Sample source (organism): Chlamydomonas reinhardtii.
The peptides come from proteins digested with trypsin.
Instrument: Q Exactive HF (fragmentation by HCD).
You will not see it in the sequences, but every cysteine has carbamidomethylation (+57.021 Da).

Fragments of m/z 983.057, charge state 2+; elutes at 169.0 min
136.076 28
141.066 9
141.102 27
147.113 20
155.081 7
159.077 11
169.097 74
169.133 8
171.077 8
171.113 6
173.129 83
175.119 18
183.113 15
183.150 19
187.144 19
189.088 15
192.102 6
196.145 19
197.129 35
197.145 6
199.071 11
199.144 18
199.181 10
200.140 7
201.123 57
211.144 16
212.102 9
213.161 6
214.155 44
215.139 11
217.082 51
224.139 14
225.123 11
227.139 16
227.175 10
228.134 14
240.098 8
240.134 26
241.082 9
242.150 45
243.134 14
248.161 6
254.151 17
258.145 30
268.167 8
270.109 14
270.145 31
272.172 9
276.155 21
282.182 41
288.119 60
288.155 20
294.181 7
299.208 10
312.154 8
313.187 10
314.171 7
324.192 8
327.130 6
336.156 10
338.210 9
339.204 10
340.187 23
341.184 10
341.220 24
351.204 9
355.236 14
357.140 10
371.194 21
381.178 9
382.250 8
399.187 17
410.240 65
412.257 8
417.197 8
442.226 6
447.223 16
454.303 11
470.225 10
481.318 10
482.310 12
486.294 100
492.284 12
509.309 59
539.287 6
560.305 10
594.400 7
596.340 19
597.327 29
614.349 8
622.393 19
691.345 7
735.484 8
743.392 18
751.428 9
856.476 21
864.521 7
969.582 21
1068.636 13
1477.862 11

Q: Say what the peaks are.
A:
y1 +K: 147.113
y2 +E: 276.155
y4 +PL: 486.294
y5 +Q: 614.349
y6 +E: 743.392
y7 +L: 856.476
y9 +VI: 1068.636
y13: 1477.862
b2 +SL: 201.123
b3 +S: 288.155
b4 +E: 417.197
y2-18: 258.145
y5-18: 596.340
y5-17: 597.327
b2-18: 183.113
b3-18: 270.145
b4-18: 399.187
b5-18: 470.225
a2: 173.129
int(APA): 240.134
int(SEA-18): 270.109
int(PAL): 282.182
int(SEA): 288.119
int(ALQ): 313.187
int(QPL): 339.204
int(PLE): 340.187
int(LQV): 341.220
int(LEQ): 371.194
int(PALQ): 410.240
int(ALQV): 412.257
int(LQVI): 454.303
int(PALQV): 509.309
int(PALQVI): 622.393

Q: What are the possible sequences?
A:
#1 SLSEAPALQVILEQPLEK	firm, 99%

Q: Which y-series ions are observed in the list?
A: y1, y2, y4, y5, y6, y7, y9 and y13.